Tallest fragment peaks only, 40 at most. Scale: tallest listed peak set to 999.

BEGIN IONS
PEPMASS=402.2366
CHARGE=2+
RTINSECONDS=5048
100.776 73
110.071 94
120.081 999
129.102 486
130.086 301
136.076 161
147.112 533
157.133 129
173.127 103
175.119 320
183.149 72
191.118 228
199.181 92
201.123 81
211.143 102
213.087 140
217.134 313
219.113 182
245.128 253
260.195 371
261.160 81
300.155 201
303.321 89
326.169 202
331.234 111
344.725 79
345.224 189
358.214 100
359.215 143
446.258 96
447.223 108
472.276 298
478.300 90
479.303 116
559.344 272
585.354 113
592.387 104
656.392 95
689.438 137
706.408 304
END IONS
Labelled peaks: y1 +K 147.11 | y2 +I 260.20 | y3 +A 331.23 | y4 +D 446.26 | y5 +I 559.34 | y6 +P 656.39 | b2 +FP 245.13 | b3 +I 358.21 | y1-H2O 129.10 | y1-NH3 130.09 | a2 217.13 | int. PI-CO 183.15 | int. PI 211.14 | int. IDA 300.16 | int. PID 326.17 | imm F 120.08
Proposed peptide: FPIDAIK
Est. probability: 99%
Calculated mass: 802.4589 Da; Error: -0.3 ppm; Bond coverage: 6 of 6; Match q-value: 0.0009; Order not shown by the fragments: none

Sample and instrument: Digestion was done with trypsin. How were the ions fragmented? By HCD.